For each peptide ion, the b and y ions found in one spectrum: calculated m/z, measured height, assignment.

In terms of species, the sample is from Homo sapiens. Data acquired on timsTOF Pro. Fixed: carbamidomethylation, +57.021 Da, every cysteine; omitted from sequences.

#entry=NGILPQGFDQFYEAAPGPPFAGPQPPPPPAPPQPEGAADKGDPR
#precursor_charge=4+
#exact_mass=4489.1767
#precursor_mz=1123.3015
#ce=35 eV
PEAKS
272.172,60 "y_2"
285.156,100 "b_3"
398.240,60 "b_4"
556.770,68 "y_11++"
680.373,20 "b_7"
717.852,79 "y_14++"
758.379,17 "y_7"
827.441,38 "b_8"
850.424,45 "y_17++"
898.950,35 "y_18++"
947.476,79 "y_19++"
996.003,25 "y_20++"
1137.069,39 "y_23++"
1217.595,37 "b_11"
1294.648,7 "y_26++"
1337.644,32 "y_13"
1343.175,56 "y_27++"
1420.212,41 "y_29++"
1580.738,46 "b_14"

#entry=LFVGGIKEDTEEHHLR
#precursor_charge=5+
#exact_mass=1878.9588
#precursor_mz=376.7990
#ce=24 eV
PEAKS
261.160,30 "b_2"
281.664,100 "y_4++"
288.203,20 "y_2"
425.262,46 "y_3"
461.230,13 "y_7++"
518.744,45 "y_8++"
562.321,33 "y_4"
647.313,47 "y_10++"
691.363,32 "y_5"
820.406,32 "y_6"
844.493,14 "b_8"
921.454,43 "y_7"
1165.523,28 "y_9"

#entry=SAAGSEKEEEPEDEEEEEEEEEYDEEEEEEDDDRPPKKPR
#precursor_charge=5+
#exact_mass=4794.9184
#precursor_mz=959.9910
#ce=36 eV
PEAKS
374.167,63 "b_5"
400.267,100 "y_3"
439.788,57 "y_7++"
497.301,61 "y_8++"
503.210,67 "b_6"
509.720,62 "b_10++"
558.246,81 "b_11++"
625.414,36 "y_5"
680.281,47 "b_13++"
722.467,36 "y_6"
741.371,94 "y_12++"
744.802,79 "b_14++"
760.347,73 "b_8"
805.892,53 "y_13++"
809.324,49 "b_15++"
870.413,68 "y_14++"
873.845,60 "b_16++"
889.390,34 "b_9"
938.366,50 "b_17++"
999.456,56 "y_16++"
1018.432,20 "b_10"
1056.969,48 "y_17++"
1108.622,29 "y_9"
1138.501,61 "y_18++"
1203.022,44 "y_19++"
1223.649,47 "y_10"
1461.108,47 "y_23++"

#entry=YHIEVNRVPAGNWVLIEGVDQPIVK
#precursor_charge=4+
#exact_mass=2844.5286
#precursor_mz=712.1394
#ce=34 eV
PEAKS
301.130,43 "b_2"
414.214,24 "b_3"
456.318,59 "y_4"
506.272,100 "b_8++"
543.256,26 "b_4"
584.377,34 "y_5"
618.828,35 "b_11++"
642.325,49 "b_5"
675.849,50 "b_12++"
699.404,65 "y_6"
756.367,40 "b_6"
768.889,45 "b_13++"
798.472,21 "y_7"
818.423,52 "b_14++"
855.493,66 "y_8"
874.965,26 "b_15++"
912.469,20 "b_7"
918.007,18 "y_17++"
931.507,56 "b_16++"
967.541,33 "y_18++"
984.536,60 "y_9"
1011.537,32 "b_8"
1024.539,37 "b_18++"
1097.620,23 "y_10"
1210.704,28 "y_11"
1236.648,34 "b_11"
1536.771,28 "b_13"

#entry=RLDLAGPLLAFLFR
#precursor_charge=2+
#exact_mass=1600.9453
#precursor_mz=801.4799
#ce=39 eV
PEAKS
385.219,100 "b_3"
498.303,40 "b_4"
569.341,84 "b_5"
626.362,50 "b_6"
836.499,28 "b_8"
1020.620,19 "b_10"
1217.740,30 "y_11"

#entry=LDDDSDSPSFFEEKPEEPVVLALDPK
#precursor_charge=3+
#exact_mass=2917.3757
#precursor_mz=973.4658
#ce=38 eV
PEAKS
229.118,82 "b_2"
244.166,99 "y_2"
344.145,56 "b_3"
459.172,55 "b_4"
540.819,73 "y_10++"
546.204,80 "b_5"
653.866,59 "y_12++"
656.398,54 "y_6"
661.231,50 "b_6"
748.263,46 "b_7"
755.466,41 "y_7"
806.836,99 "b_14++"
846.956,87 "y_15++"
920.491,72 "y_16++"
932.348,56 "b_9"
951.587,56 "y_9"
984.405,55 "b_17++"
1037.541,78 "y_18++"
1086.067,65 "y_19++"
1129.583,100 "y_20++"
1132.000,83 "b_20++"
1187.097,59 "y_21++"
1230.613,71 "y_22++"
1280.603,57 "b_23++"
1306.725,21 "y_12"
1403.153,98 "y_25++"
1612.665,58 "b_14"

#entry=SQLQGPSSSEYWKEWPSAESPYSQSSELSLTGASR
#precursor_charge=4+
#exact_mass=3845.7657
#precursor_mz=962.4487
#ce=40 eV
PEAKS
262.151,39 "y_2"
329.182,26 "b_3"
390.210,48 "y_4"
457.241,49 "b_4"
491.257,82 "y_5"
514.262,51 "b_5"
554.286,49 "y_11++"
604.341,67 "y_6"
661.831,44 "y_13++"
691.373,100 "y_7"
698.347,42 "b_7"
791.889,38 "y_15++"
804.457,62 "y_8"
835.405,50 "y_16++"
872.411,21 "b_9"
897.410,64 "b_15++"
933.500,18 "y_9"
945.936,15 "b_16++"
989.453,49 "b_17++"
1020.532,18 "y_10"
1027.487,50 "y_20++"
1107.564,42 "y_11"
1133.008,36 "b_20++"
1263.066,22 "b_22++"
1322.655,56 "y_13"
1622.223,27 "b_29++"

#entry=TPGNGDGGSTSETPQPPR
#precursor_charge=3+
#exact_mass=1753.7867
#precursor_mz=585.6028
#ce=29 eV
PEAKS
272.172,55 "y_2"
297.672,69 "y_5++"
348.195,47 "y_6++"
369.224,29 "y_3"
370.172,49 "b_4"
427.194,13 "b_5"
497.283,37 "y_4"
542.221,66 "b_6"
594.336,100 "y_5"
599.242,35 "b_7"
656.263,37 "b_8"
693.318,15 "y_14++"
695.383,45 "y_6"
743.295,25 "b_9"
824.426,21 "y_7"
844.343,5 "b_10"
911.458,9 "y_8"
931.375,40 "b_11"
1060.418,26 "b_12"
1099.538,12 "y_10"
1161.465,9 "b_13"

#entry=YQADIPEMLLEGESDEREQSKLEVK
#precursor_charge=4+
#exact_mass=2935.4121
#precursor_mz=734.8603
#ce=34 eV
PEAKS
292.129,42 "b_2"
375.224,17 "y_3"
478.193,18 "b_4"
591.277,30 "b_5"
616.403,9 "y_5"
623.344,17 "y_10++"
688.330,10 "b_6"
703.435,6 "y_6"
724.373,24 "y_12++"
788.894,30 "y_13++"
817.373,34 "b_7"
817.405,100 "y_14++"
831.493,11 "y_7"
881.926,39 "y_15++"
938.468,20 "y_16++"
948.413,14 "b_8"
995.010,14 "y_17++"
1060.531,29 "y_18++"
1061.497,4 "b_9"
1125.052,21 "y_19++"
1173.578,8 "y_20++"
1174.581,17 "b_10"
1395.661,16 "b_24++"
1489.688,18 "b_13"

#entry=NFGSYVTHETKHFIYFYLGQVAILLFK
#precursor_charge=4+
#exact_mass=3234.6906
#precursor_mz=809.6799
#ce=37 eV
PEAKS
294.181,16 "y_2"
317.220,42 "y_5++"
407.265,99 "y_3"
466.302,23 "y_8++"
494.813,68 "y_9++"
520.349,61 "y_4"
551.355,26 "y_10++"
569.235,11 "b_5"
632.887,39 "y_11++"
633.433,55 "y_5"
704.471,100 "y_6"
774.865,30 "b_13++"
803.539,38 "y_7"
831.407,51 "b_14++"
906.410,31 "b_8"
931.598,15 "y_8"
986.473,25 "b_16++"
988.619,34 "y_9"
1035.453,35 "b_9"
1068.005,48 "b_17++"
1101.703,30 "y_10"
1124.547,23 "b_18++"
1153.057,35 "b_19++"
1264.766,25 "y_11"

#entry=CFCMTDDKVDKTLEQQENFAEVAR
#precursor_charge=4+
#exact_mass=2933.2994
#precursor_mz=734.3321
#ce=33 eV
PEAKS
308.106,80 "b_2"
345.224,100 "y_3"
346.690,38 "y_6++"
474.267,62 "y_4"
545.304,67 "y_5"
599.177,22 "b_4"
692.373,62 "y_6"
935.458,54 "y_8"
936.402,70 "b_15++"
1121.974,62 "b_18++"